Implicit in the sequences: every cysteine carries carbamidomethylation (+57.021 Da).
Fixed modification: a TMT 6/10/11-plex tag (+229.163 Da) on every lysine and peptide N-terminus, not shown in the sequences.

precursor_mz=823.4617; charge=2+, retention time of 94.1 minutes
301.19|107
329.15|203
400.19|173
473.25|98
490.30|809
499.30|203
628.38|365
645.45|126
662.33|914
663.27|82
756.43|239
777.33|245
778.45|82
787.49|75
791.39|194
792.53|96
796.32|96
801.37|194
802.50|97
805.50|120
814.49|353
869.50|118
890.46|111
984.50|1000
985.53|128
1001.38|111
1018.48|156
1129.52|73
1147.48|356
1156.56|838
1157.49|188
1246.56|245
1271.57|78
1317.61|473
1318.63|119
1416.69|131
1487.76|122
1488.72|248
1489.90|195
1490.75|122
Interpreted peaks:
490.30: y(2)
662.33: y(4)
777.33: y(5)
890.46: y(6)
1018.48: y(7)
1147.48: y(8)
1246.56: y(9)
1317.61: y(10)
329.15: b(1)
400.19: b(2)
499.30: b(3)
628.38: b(4)
756.43: b(5)
869.50: b(6)
984.50: b(7)
1156.56: b(9)
473.25: y(2)-NH3
1001.38: y(7)-NH3
1129.52: y(8)-H2O
301.19: a(1)
814.49: p-H2O(2+)
663.27: y(4) isotope
778.45: y(5) isotope
985.53: b(7) isotope
1157.49: b(9) isotope
1318.63: y(10) isotope
Leading candidate: VAVEQLDGDNK
Estimated confidence: almost certain, 99%
Also possible: none in contention
Theoretical neutral mass: 1644.9088 Da
Precursor mass error: +0.0 ppm
Intensity explained: 80%
Backbone bonds with an ion: 8 of 10
Protein: Ubiquitin carboxyl-terminal hydrolase 7 (Usp7, Q6A4J8)
Precursor neutral mass: 1644.909 Da
Peptide ends: one end was not made by the enzyme

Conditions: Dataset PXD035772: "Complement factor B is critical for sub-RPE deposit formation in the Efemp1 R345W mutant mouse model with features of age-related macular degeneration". In terms of species, the sample is from Mus musculus. Protease for the digest: trypsin. Instrument: Orbitrap Fusion Lumos (fragmentation by CID). Fragments were measured at unit resolution, so match them within 0.5 m/z.